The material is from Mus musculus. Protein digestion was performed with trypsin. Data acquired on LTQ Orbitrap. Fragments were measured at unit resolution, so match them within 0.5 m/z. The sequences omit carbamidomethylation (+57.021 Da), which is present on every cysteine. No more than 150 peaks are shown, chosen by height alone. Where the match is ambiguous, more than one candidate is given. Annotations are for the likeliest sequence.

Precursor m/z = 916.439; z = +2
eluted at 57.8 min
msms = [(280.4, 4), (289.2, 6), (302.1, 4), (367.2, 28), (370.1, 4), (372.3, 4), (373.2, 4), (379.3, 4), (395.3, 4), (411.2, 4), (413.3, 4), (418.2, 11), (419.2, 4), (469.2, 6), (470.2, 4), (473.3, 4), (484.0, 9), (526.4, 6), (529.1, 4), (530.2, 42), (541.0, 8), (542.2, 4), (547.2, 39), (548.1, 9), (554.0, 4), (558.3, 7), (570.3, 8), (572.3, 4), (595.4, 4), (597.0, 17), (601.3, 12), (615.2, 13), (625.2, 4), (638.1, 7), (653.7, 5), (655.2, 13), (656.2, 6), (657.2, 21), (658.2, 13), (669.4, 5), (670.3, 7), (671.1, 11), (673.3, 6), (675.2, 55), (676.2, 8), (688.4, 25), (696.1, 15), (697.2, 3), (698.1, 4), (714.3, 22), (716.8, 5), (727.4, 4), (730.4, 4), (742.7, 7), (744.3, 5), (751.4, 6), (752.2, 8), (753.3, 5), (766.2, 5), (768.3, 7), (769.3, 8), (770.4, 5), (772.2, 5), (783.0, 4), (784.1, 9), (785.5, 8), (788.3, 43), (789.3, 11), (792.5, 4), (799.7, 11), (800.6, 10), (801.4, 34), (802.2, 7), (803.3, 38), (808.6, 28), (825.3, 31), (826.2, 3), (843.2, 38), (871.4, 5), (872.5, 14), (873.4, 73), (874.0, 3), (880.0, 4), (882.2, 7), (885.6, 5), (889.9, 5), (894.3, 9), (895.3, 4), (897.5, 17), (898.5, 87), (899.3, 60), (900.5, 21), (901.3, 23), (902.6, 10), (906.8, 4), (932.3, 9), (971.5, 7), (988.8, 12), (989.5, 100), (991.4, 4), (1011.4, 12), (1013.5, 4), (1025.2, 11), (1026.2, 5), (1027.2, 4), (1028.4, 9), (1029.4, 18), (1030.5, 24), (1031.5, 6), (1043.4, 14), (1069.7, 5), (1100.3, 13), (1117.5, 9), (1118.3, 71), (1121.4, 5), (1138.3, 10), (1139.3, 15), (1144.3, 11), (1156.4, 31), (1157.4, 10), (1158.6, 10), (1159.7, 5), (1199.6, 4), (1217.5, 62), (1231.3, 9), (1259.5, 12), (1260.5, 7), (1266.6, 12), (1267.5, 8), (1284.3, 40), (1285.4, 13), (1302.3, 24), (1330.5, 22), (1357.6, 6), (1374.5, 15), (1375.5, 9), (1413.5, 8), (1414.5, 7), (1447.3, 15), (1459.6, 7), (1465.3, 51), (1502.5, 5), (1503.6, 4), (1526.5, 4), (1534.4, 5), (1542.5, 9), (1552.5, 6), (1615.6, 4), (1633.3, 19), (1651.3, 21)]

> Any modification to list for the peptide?
Yes, it is modified: a heavy SILAC label on R17.

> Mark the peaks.
m/z 367.2: y3
m/z 530.2: y4
m/z 601.3: y5
m/z 688.4: y6
m/z 803.3: y7
m/z 932.3: y8
m/z 989.5: y9
m/z 1118.3: y10
m/z 1217.5: y11
m/z 1330.5: y12
m/z 1459.6: y13
m/z 801.4: y15 2+
m/z 302.1: b3
m/z 615.2: b6
m/z 714.3: b7
m/z 843.2: b8
m/z 1029.4: b10
m/z 1144.3: b11
m/z 1231.3: b12
m/z 1302.3: b13
m/z 1552.5: b15
m/z 670.3: y6-H2O
m/z 971.5: y9-H2O
m/z 1100.3: y10-H2O
m/z 1199.6: y11-H2O
m/z 597.0: b6-H2O
m/z 696.1: b7-H2O
m/z 825.3: b8-H2O
m/z 1011.4: b10-H2O
m/z 697.2: b7-H2O isotope
m/z 826.2: b8-H2O isotope

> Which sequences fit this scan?
TEAAEIVEGEDSAYSVR(+6)
Certainty: 99%

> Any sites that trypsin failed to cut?
There are none.

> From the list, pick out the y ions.
y3, y4, y5, y6, y7, y8, y9, y10, y11, y12, y13 and y15.